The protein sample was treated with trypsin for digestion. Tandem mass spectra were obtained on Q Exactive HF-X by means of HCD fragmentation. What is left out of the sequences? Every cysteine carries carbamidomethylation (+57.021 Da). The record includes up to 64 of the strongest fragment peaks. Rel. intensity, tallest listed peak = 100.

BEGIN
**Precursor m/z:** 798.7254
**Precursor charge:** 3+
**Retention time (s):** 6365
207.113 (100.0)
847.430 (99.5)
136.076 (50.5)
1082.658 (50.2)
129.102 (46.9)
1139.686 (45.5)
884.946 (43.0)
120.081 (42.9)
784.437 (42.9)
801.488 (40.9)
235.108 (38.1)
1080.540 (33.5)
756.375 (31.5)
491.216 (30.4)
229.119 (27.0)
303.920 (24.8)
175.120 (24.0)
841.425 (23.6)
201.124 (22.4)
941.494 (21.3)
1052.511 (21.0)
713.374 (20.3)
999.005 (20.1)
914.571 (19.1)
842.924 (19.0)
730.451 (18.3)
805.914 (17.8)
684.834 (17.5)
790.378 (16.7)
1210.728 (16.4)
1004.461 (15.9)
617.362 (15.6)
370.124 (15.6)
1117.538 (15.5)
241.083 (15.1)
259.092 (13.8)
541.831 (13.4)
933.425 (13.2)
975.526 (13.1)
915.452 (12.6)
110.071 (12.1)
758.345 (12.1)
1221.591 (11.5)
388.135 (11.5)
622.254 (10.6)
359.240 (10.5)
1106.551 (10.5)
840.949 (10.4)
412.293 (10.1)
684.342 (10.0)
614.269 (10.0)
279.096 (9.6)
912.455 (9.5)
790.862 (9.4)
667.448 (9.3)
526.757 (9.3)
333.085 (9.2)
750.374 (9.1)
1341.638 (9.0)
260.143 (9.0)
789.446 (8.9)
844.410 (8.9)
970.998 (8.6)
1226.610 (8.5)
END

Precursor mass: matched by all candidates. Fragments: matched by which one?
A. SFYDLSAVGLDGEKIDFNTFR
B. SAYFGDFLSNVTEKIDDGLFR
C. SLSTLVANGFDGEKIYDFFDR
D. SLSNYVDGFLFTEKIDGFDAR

A: SFYDLSAVGLDGEKIDFNTFR. Matched ions (b and y): 13 for A, 1 for B, 2 for C and 3 for D.

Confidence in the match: almost certain
Peak assignments: imm(F) 120.08 | imm(Y) 136.08 | y_1 175.12 | a_2 207.11 | b_2 235.11 | y_5 684.34 | y_13++ 756.38 | y_14++ 805.91 | y_15++ 841.43 | y_16++ 884.95 | y_7 912.46 | y_17++ 941.49 | y_18++ 999.01 | y_19++ 1080.54 | y_10 1226.61 | y_11 1341.64
Likely co-fragmented peptide: DLFDMKPFEDALR (2+, m/z 798.89): b_2 229.12 | y_3 359.24 | b_4 491.22 | b_5 622.25 | y_6 750.37 | y_7 847.43 | y_8 975.53 | y_10 1221.59